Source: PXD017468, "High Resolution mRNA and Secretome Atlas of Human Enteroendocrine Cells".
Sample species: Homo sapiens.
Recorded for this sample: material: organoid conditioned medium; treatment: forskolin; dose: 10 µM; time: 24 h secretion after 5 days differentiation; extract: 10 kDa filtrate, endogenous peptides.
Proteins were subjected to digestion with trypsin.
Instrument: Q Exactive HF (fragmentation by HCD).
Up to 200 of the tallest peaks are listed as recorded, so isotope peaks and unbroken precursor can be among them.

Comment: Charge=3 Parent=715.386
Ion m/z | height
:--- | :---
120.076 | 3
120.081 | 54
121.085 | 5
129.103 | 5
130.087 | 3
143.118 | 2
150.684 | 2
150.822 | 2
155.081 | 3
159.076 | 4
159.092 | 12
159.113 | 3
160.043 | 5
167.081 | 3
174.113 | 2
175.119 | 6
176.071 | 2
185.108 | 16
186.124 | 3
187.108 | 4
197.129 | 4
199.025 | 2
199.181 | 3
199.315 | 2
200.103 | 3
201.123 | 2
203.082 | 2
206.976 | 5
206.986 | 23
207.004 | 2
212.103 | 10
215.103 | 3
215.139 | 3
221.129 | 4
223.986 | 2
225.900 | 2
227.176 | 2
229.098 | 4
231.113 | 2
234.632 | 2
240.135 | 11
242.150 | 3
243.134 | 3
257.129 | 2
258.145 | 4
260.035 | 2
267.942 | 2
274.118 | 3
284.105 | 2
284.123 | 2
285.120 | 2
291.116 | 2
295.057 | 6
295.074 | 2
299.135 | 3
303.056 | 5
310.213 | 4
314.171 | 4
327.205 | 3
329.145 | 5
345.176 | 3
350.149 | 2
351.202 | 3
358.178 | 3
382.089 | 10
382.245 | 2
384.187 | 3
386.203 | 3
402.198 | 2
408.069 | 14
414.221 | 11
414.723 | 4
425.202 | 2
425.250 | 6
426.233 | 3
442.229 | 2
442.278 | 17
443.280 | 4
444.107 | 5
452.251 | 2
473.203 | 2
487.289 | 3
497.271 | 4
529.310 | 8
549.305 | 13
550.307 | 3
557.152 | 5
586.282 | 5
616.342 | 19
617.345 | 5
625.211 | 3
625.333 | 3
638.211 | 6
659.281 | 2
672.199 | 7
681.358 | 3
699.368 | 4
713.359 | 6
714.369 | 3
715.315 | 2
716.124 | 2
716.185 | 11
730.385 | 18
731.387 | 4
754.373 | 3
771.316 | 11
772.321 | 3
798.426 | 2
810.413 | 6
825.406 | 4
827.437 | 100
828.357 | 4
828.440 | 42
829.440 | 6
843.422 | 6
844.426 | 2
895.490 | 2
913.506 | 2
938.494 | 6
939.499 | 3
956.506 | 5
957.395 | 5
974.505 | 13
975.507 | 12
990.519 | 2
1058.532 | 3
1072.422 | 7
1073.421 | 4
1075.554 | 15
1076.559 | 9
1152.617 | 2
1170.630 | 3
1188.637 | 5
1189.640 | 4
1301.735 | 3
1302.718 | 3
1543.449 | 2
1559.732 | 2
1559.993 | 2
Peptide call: ASVSGIQAELLTFPNSSPGLR
Confidence: very high
Backbone bonds with an ion: 14 of 20
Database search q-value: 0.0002
Precursor neutral mass: 2143.136 Da
Specificity: one end was not made by the enzyme
Order not shown by the fragments: A1-S2, I6-E9, P18-L20
Identified fragments:
120.08,immonium F
121.09,immonium F isotope
155.08,int. PG
159.08,b2
159.11,int. SV-CO
175.12,y1
187.11,int. SV
197.13,int. LT-H2O
199.18,int. LL-CO
200.10,int. QA
212.10,int. PN
215.14,int. LT
227.18,int. LL
240.14,b3-H2O
242.15,int. IQ
243.13,int. EL
258.15,b3
299.14,int. PNS
314.17,int. AEL
329.15,int. QAE
345.18,b4
384.19,b5-H2O
386.20,int. SGIQ
402.20,b5
414.22,y8(2+)
414.72,y8(2+) isotope
425.25,y4-NH3
442.23,int. IQAE
442.28,y4
443.28,y4 isotope
497.27,b6-H2O
529.31,y5
616.34,y6
617.35,y6 isotope
625.33,b7-H2O
713.36,y7-NH3
730.39,y7
731.39,y7 isotope
810.41,y8-NH3
825.41,b9-H2O
827.44,y8
828.44,y8 isotope
829.44,y8 2nd isotope
843.42,b9
844.43,b9 isotope
938.49,b10-H2O
939.50,b10-H2O isotope
956.51,b10
974.51,y9
975.51,y9 isotope
1058.53,y10-NH3
1075.55,y10
1076.56,y10 isotope
1152.62,b12-H2O
1170.63,b12
1188.64,y11
1189.64,y11 isotope